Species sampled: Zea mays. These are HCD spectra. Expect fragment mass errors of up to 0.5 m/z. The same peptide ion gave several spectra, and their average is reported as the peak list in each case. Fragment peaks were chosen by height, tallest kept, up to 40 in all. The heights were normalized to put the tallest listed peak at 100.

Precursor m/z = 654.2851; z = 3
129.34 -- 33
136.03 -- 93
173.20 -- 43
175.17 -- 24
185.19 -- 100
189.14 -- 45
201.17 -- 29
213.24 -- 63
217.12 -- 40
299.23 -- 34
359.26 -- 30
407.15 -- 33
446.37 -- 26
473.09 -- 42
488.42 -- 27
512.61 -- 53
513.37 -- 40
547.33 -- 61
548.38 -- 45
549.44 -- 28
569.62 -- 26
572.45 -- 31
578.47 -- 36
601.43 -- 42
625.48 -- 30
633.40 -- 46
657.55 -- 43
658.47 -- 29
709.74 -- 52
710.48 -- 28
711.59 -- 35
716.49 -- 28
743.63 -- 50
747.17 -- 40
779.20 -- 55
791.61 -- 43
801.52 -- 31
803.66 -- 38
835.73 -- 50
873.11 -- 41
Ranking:
#1 SEYYDDEDDLDLGQRK - 0.99
PTMs: none; Formula: C82H121N21O35; Share of listed intensity explained: 29%; Stretches of unproven order: D5-D8, D9-L10, G13-K16
Interpreted peaks: immonium Y 136.03; a2 189.14; b2 217.12; y8++ 473.09; y4 488.42; y5 601.43; y15+++ 625.48; y12++ 709.74; y6 716.49; y13++ 791.61; y14++ 873.11